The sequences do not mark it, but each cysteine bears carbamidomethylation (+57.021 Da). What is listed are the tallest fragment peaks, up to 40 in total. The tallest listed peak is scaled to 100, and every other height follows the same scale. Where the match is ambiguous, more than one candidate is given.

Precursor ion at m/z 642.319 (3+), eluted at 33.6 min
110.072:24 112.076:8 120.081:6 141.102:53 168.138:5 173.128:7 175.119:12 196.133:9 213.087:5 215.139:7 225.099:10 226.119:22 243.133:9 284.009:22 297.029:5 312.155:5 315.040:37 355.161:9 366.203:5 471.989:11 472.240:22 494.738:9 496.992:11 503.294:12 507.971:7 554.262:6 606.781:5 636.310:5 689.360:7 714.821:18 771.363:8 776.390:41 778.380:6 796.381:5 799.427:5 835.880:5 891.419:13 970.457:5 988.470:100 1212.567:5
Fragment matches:
ion	m/z
y9	988.47
y7	776.39
imm H	110.07
y13^2+	714.82
y8	891.42
y1	175.12
y4	503.29
internal-SH	225.10
y9^2+	494.74
internal-LE	243.13
y14^2+	771.36
internal-LE-28	215.14
y6	689.36
y10-18^2+	554.26
y11	1212.57
y15^2+	835.88
y9-18	970.46
y11^2+	606.78
p-18^3+	636.31
internal-PD	213.09
b3-18	366.20
First choice: [Acetyl]-VLELSESHPDSGEQTVR - 90%
Theoretical neutral mass: 1923.9174 Da | Matched intensity: 55% | From protein: Platelet-derived growth factor receptor beta (PDGFRB, P09619) | Precursor neutral mass: 1923.935 Da | Residues whose order the peaks leave open: V1-L2, S5-E6, S7-H8, G12-E13, Q14-V16

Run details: The sample originates from Homo sapiens. Digestion enzyme: trypsin. For these spectra the fragmentation method was HCD.